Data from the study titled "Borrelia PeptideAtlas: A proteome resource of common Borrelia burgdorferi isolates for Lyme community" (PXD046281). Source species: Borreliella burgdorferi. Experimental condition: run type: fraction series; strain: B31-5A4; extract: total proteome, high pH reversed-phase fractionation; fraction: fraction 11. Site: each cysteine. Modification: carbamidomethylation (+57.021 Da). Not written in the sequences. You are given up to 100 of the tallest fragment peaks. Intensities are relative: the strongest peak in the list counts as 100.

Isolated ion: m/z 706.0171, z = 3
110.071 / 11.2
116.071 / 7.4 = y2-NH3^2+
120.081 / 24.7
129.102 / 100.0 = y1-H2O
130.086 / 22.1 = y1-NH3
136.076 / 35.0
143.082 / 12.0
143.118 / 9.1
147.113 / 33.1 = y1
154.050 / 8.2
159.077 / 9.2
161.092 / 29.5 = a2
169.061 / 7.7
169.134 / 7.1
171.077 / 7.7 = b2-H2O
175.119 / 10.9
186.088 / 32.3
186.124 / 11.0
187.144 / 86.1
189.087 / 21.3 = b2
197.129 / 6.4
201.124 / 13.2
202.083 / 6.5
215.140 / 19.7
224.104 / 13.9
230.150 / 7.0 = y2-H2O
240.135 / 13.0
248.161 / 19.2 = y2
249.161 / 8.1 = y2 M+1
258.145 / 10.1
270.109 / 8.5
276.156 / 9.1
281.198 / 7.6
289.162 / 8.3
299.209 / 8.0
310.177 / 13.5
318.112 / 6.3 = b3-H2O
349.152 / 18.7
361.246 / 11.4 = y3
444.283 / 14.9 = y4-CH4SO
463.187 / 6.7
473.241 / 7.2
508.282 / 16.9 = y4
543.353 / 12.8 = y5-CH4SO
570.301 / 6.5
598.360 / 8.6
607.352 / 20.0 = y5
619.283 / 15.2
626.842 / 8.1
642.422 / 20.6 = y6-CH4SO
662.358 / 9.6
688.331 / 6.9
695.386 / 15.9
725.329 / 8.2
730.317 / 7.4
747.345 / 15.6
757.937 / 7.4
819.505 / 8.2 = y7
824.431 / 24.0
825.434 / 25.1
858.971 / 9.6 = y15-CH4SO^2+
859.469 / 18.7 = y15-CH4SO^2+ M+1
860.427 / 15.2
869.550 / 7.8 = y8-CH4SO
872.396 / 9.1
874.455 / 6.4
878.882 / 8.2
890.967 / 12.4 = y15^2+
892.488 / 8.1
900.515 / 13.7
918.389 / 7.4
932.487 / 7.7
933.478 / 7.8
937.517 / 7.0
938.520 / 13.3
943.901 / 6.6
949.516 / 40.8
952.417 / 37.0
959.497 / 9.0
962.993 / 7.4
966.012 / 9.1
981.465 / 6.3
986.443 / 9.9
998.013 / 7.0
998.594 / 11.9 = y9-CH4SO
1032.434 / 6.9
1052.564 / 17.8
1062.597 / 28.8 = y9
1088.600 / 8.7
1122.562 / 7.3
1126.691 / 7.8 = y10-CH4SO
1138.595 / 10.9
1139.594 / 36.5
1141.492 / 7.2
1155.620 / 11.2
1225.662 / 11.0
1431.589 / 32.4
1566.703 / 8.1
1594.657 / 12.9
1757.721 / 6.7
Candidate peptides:
#1 TSM[Oxidation]SDLM[Oxidation]QKENIVVM[Oxidation]LTK (99%)
Mods: oxidation on M3, oxidation on M7 and oxidation on M15
Molecular formula: C87H154N22O32S3
Monoisotopic mass: 2115.0262 Da
Explained intensity: 31%
Order not fixed by the main ion series: T1-S2, S4-K9, E10-N11, I12-V13